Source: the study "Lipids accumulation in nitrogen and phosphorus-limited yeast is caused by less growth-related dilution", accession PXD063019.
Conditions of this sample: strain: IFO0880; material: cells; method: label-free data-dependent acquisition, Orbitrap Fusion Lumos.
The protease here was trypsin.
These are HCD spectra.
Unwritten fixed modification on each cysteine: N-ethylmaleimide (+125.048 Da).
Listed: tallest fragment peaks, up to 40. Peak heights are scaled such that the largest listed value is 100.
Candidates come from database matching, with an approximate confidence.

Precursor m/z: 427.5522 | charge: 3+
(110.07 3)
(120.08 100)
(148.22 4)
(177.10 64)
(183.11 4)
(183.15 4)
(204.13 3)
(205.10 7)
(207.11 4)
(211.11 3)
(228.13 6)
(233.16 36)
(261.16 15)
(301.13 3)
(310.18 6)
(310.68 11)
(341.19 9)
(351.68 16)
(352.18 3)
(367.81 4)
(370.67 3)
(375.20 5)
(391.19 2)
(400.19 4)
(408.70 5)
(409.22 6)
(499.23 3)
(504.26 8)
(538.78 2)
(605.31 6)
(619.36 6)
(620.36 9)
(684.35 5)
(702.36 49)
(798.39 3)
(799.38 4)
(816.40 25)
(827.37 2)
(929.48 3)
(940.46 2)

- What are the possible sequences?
  GFFLNPTYHGK 99%

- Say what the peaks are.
  110.07  H immonium
120.08  F immonium
177.10  a2
204.13  y2
205.10  b2
228.13  int(LN)
233.16  int(FL-CO)
261.16  int(FL)
301.13  int(YH)
341.19  y3
351.68  y6++
375.20  int(FLN)
400.19  y7-NH3++
408.70  y7++
499.23  int(PTYH)
504.26  y4
538.78  y9++
605.31  y5
684.35  y6-H2O
702.36  y6
798.39  y7-H2O
799.38  y7-NH3
816.40  y7
929.48  y8
940.46  b8